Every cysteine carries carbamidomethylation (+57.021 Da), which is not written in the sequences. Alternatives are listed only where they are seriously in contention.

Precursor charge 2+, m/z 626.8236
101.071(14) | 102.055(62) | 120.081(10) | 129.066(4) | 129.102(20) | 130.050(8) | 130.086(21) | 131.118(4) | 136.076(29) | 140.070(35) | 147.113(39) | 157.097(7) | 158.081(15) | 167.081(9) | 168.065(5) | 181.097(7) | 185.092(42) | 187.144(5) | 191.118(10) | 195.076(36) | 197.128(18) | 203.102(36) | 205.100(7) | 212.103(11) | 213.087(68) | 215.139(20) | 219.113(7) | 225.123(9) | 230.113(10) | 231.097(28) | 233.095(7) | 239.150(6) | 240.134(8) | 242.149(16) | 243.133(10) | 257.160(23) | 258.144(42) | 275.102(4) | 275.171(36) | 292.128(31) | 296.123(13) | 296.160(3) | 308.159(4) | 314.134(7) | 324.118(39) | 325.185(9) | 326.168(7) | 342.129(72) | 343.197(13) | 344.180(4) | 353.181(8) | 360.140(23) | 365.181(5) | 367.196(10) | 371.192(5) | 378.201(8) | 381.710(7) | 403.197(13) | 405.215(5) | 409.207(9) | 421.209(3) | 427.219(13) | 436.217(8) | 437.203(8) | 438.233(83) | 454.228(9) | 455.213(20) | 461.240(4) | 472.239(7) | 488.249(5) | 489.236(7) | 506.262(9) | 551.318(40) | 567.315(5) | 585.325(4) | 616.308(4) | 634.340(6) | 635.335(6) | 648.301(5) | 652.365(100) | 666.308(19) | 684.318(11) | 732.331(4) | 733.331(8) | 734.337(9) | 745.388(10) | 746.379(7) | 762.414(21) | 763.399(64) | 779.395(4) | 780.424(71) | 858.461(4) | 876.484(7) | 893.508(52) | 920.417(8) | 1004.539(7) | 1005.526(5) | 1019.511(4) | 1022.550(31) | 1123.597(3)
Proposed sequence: ETELQTLYQK
Confidence: 0.99
Mods: none | Share of listed intensity explained: 72% | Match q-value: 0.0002 | Protein match: Cationic outer membrane protein OmpH (ompH_1, D8DT44) | Location: 85-94 | Organism: Segatella baroniae | Neutral mass: 1251.633 Da | Order not fixed by the main ion series: none
Fragment assignments:
101.071 → Q immonium
102.055 → a1
129.102 → y1-H2O
130.086 → y1-NH3
136.076 → Y immonium
147.113 → y1
187.144 → internal-TL-CO
197.128 → internal-TL-H2O
203.102 → a2
212.103 → internal-QT-H2O
213.087 → b2-H2O
215.139 → internal-TL
225.123 → internal-EL-H2O
230.113 → internal-QT
231.097 → b2
242.149 → internal-LQ
243.133 → internal-EL
257.160 → y2-H2O
258.144 → y2-NH3
275.171 → y2
292.128 → internal-YQ
325.185 → internal-LQT-H2O
326.168 → internal-TEL-H2O
342.129 → b3-H2O
343.197 → internal-LQT
344.180 → internal-TEL
353.181 → internal-ELQ-H2O
360.140 → b3
371.192 → internal-ELQ
378.201 → internal-TLY
381.710 → y6-H2O^2+
405.215 → internal-LYQ
421.209 → y3-NH3
438.233 → y3
455.213 → b4-H2O
472.239 → internal-TELQ
506.262 → internal-QTLY
551.318 → y4
635.335 → y5-NH3
652.365 → y5
684.318 → b6-H2O
762.414 → y6-H2O
763.399 → y6-NH3
780.424 → y6
876.484 → y7-NH3
893.508 → y7
1004.539 → y8-H2O
1005.526 → y8-NH3
1022.550 → y8
1123.597 → y9

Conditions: Sample from Segatella baroniae B14. Sample details: strain: B14; material: cells; medium: M2-B. Digestion: trypsin. Fragmentation by HCD; spectra measured on Q Exactive HF.